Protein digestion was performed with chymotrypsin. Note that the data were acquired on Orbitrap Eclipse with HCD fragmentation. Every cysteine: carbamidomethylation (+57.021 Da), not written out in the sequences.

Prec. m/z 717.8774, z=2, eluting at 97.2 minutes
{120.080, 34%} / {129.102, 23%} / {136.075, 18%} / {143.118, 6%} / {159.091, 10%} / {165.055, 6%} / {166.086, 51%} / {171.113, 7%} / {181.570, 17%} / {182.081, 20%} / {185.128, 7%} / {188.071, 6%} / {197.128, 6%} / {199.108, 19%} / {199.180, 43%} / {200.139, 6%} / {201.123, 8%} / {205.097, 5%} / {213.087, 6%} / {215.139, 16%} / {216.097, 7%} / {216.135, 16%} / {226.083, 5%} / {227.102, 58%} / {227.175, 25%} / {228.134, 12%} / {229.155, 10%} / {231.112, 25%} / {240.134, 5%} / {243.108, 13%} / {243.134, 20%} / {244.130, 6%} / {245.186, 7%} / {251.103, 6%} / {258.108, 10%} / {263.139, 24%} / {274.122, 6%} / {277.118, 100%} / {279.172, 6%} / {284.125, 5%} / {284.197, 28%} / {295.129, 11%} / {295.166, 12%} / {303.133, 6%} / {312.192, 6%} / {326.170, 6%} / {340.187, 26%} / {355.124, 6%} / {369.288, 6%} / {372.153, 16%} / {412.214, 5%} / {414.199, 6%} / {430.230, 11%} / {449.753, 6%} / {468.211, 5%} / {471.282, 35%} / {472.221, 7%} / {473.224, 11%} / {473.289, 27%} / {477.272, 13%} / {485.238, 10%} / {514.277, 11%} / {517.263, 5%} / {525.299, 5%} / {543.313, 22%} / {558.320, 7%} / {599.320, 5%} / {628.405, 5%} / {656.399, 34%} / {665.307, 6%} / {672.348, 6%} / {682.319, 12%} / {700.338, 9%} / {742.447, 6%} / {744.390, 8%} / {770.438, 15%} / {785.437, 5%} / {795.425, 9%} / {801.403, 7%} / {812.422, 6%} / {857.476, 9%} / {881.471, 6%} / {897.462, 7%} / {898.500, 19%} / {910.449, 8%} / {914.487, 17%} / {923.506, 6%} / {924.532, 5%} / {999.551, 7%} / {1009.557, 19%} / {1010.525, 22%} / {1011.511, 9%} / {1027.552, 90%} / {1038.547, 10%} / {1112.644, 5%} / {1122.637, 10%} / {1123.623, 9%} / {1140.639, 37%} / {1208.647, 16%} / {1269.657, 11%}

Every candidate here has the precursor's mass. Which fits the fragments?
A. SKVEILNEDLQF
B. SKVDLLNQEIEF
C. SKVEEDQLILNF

Option B, SKVDLLNQEIEF. Tally of matched b and y ions: 3 for A, 14 for B and 3 for C.

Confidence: 0.99
Fragment assignments:
mz,ion
120.08,F immonium
166.09,y1
199.11,b2-NH3
216.14,b2
277.12,y2-H2O
295.13,y2
372.15,int NQE
412.21,b4-H2O
430.23,b4
449.75,b8++
485.24,int LNQE
514.28,b9++
525.30,b5-H2O
543.31,b5
628.41,a6
656.40,b6
665.31,y5
742.45,a7
770.44,b7
881.47,b8-NH3
898.50,b8
999.55,a9
1010.53,b9-NH3
1027.55,b9
1140.64,b10
1269.66,b11